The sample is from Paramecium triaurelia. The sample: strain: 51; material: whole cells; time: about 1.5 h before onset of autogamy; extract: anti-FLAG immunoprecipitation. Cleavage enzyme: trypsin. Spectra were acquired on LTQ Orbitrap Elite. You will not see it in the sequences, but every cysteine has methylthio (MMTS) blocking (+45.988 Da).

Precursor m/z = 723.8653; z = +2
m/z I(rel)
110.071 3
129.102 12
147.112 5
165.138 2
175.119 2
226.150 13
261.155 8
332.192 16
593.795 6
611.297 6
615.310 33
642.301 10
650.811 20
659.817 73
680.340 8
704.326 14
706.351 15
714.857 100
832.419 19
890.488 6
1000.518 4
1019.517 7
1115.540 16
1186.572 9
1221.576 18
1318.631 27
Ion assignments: 147.112 -> y1+ | 261.155 -> y2+ | 332.192 -> y3+ | 615.310 -> y6+ | 1019.517 -> y9+ | 1221.576 -> y11+ | 611.297 -> y11++ | 1318.631 -> y12+ | 659.817 -> y12++ | 704.326 -> b6+ | 832.419 -> b7+ | 1000.518 -> b9+ | 1115.540 -> b10+ | 1186.572 -> b11+ | 593.795 -> b11++ | 650.811 -> b12++ | 129.102 -> y1-H2O+ | 642.301 -> b12-NH3++ | 714.857 -> precursor-H2O++
Top hit: KPSDEFKPADANK
P(correct): 0.99
Other contenders: none close
Chemical formula: C63H99N17O22
Matched intensity: 89%
Cleavages seen: 9 of 12
From protein: Uncharacterized protein (POCTA_138.1.T0030431, A0A8S1RZB4)
Precursor neutral mass: 1445.716 Da
Residues whose order the peaks leave open: S3-D4, E5-F6, P8-A9